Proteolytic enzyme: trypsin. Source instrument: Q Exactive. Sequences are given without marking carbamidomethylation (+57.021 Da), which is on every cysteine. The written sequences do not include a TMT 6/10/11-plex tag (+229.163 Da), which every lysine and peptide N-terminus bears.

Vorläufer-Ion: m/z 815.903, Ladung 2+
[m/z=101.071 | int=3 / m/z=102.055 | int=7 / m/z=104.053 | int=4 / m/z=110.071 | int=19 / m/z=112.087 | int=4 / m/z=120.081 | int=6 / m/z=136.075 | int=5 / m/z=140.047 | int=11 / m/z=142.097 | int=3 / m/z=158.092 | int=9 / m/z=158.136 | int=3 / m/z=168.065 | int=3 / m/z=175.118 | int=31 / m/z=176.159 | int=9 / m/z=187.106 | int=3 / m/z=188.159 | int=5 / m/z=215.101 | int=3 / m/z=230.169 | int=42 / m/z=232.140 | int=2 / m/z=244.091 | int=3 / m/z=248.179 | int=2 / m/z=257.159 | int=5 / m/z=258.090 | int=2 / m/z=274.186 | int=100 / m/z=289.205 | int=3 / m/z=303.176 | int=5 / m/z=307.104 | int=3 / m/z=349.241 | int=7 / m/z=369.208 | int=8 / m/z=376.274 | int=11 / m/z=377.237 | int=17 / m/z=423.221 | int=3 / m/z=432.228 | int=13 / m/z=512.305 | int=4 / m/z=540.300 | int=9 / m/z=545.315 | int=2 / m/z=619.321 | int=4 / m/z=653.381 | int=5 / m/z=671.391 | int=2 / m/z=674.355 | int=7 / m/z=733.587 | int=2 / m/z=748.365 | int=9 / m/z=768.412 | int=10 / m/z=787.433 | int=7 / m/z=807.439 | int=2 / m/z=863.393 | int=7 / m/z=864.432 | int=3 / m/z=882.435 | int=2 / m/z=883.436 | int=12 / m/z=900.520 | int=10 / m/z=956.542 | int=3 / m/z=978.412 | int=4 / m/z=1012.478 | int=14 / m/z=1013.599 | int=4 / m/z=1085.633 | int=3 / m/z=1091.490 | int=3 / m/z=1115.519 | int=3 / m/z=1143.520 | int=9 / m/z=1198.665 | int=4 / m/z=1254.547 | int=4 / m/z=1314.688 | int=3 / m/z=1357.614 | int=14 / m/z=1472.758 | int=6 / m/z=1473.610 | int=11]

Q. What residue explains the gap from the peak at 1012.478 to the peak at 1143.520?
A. Gap 131.042: methionine (M), residue mass 131.040.

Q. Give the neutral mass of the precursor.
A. First m/z − 1.00728, then × 2: 1629.791 Da.

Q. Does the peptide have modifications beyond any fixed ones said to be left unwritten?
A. The answer is no.

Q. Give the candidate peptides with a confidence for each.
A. {"FYLDDEMVDVR": "99%"}

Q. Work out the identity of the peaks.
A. 102.055 (immonium E) | 104.053 (immonium M) | 112.087 (immonium R-NH3) | 120.081 (immonium F) | 136.075 (immonium Y) | 158.092 (y1-NH3) | 175.118 (y1) | 187.106 (int(VD-CO)) | 215.101 (int(VD)) | 230.169 (whole tag) | 257.159 (y2-NH3) | 274.186 (y2) | 349.241 (a1) | 377.237 (b1) | 512.305 (a2) | 540.300 (b2) | 619.321 (y5) | 653.381 (b3) | 748.365 (y6) | 768.412 (b4) | 863.393 (y7) | 883.436 (b5) | 978.412 (y8) | 1012.478 (b6) | 1091.490 (y9) | 1115.519 (a7) | 1143.520 (b7) | 1357.614 (b9)

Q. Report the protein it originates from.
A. VWFC domain-containing protein (NEMVEDRAFT_v1g244261, A7SC95), residues 176 to 186.

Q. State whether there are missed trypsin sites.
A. Count: 0.